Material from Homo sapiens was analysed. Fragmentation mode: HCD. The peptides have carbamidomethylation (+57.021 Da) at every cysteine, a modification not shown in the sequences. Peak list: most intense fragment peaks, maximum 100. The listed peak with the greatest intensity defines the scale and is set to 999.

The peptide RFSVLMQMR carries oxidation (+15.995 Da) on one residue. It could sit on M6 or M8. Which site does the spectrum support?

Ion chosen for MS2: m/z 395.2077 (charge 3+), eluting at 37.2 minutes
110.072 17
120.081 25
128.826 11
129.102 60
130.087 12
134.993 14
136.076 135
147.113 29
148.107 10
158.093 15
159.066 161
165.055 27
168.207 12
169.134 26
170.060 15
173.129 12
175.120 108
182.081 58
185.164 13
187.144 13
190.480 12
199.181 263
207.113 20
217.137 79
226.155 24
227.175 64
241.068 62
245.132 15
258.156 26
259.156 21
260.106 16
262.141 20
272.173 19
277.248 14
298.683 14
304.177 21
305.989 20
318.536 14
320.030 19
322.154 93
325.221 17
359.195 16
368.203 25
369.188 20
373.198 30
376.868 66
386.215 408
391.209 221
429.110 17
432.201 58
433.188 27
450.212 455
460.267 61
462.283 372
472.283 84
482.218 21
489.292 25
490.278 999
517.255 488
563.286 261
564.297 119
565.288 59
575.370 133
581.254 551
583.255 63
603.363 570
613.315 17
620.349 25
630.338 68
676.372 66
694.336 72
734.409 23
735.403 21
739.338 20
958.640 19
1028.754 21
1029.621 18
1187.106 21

M8 carries the modification: RFSVLMQM[+15.9949]R. With the modification on M8 there is a fit to y_2 at 322.154, y_3 at 450.212 and b_6 at 734.409; with it on M6 there is not.

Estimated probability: 99%
Peak annotations:
120.081 → imm F
158.093 → y_1-NH3
175.120 → y_1
217.137 → internal-LM-CO
245.132 → internal-LM
258.156 → y_2-CH4SO
260.106 → internal-MQ
304.177 → b_2
322.154 → y_2
359.195 → b_6-NH3++
373.198 → b_3-H2O
386.215 → y_3-CH4SO
391.209 → b_3
432.201 → y_3-H2O
433.188 → y_3-NH3
450.212 → y_3
462.283 → a_4
490.278 → b_4
517.255 → y_4-CH4SO
575.370 → a_5
581.254 → y_4
603.363 → b_5
630.338 → y_5-CH4SO
694.336 → y_5
734.409 → b_6